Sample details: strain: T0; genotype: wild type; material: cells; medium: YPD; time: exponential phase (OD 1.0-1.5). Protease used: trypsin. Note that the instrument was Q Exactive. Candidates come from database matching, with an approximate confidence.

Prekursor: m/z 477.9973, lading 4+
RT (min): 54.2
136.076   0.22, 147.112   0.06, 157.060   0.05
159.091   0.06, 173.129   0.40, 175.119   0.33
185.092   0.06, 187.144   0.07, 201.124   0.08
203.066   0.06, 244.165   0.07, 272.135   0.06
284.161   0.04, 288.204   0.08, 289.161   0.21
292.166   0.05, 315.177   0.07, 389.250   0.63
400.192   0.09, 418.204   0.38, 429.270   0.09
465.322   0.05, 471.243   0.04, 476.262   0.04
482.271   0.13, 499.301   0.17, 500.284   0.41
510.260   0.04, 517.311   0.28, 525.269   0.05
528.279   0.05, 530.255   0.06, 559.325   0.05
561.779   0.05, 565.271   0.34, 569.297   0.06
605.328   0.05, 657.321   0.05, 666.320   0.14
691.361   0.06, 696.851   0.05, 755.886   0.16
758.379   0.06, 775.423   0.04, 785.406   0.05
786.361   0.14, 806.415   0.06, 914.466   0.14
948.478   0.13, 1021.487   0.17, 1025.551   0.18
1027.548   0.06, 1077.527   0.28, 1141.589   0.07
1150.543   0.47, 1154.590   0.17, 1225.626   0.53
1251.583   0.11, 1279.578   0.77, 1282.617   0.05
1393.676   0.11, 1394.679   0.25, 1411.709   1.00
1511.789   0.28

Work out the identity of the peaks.
136.076 (Y immonium), 175.119 (y1), 203.066 (b2), 288.204 (y2), 389.250 (y3), 499.301 (y4-H2O), 500.284 (y4-NH3), 517.311 (y4), 528.279 (int ERLE), 1021.487 (b8), 1150.543 (b9), 1251.583 (a10), 1279.578 (b10)

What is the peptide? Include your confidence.
1. SDYKERLEEELQTIR	near certain

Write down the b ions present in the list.
b2, b8, b9 and b10.